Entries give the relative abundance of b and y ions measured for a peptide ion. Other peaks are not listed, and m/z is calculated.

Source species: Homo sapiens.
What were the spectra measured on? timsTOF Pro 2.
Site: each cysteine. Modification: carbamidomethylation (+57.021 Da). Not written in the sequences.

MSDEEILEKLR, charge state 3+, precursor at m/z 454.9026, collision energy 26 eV
288.20 <0.22> y2
386.26 <0.27> y6^2
416.30 <0.22> y3
450.78 <0.13> y7^2
463.15 <0.19> b4
515.30 <0.21> y8^2
545.34 <0.36> y4
572.81 <0.48> y9^2
592.19 <0.13> b5
616.33 <1.00> y10^2
658.42 <0.55> y5
705.28 <0.18> b6
771.51 <0.51> y6
818.36 <0.17> b7
900.55 <0.58> y7
1029.59 <0.09> y8
1144.62 <0.09> y9

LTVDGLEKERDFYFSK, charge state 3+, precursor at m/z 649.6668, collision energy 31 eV
314.21 <0.23> b3
381.21 <0.07> y3
429.23 <0.11> b4
481.74 <0.17> y7^2
486.26 <0.06> b5
544.28 <0.17> y4
571.31 <0.16> b10^2
610.31 <0.22> y9^2
628.83 <0.14> b11^2
674.83 <0.18> y10^2
691.34 <0.07> y5
731.37 <0.19> y11^2
759.88 <0.41> y12^2
783.89 <0.19> b13^2
817.40 <0.49> y13^2
866.93 <1.00> y14^2
900.94 <0.15> b15^2
917.45 <0.54> y15^2
962.47 <0.09> y7
1091.52 <0.14> y8
1219.61 <0.05> y9

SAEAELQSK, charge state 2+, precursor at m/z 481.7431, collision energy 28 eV
288.12 <0.59> b3
362.20 <0.24> y3
475.29 <0.79> y4
601.28 <0.49> b6
604.33 <0.80> y5
675.37 <1.00> y6
804.41 <0.81> y7
875.45 <0.09> y8

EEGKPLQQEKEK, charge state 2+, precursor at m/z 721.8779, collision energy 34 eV
259.09 <0.82> b2
276.16 <0.98> y2
533.29 <0.87> y4
789.41 <0.47> y6
999.55 <1.00> y8
1039.51 <0.64> b9
1184.66 <0.58> y10

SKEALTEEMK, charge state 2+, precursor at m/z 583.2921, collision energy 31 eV
216.13 <0.29> b2
345.18 <0.25> b3
407.20 <0.05> y3
416.21 <0.14> b4
529.30 <0.21> b5
536.24 <0.20> y4
630.35 <0.14> b6
637.29 <0.54> y5
750.37 <0.41> y6
759.39 <0.15> b7
821.41 <0.63> y7
888.43 <0.38> b8
950.45 <1.00> y8
1019.47 <0.06> b9

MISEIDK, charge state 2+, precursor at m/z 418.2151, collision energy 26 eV
245.13 <0.41> b2
262.14 <0.29> y2
332.16 <0.12> b3
375.22 <0.32> y3
461.21 <0.29> b4
504.27 <0.25> y4
574.29 <0.23> b5
591.30 <1.00> y5
689.32 <0.24> b6
704.38 <0.15> y6

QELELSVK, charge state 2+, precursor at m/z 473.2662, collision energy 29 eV
246.18 <0.14> y2
258.11 <0.49> b2
333.21 <0.37> y3
446.30 <0.83> y4
500.24 <0.19> b4
575.34 <0.87> y5
613.32 <0.24> b5
688.42 <1.00> y6
799.42 <0.22> b7
817.47 <0.49> y7

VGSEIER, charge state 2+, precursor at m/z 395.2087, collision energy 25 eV
304.16 <0.03> y2
373.17 <0.01> b4
417.25 <0.09> y3
546.29 <0.08> y4
615.30 <0.01> b6
633.32 <0.22> y5
690.34 <1.00> y6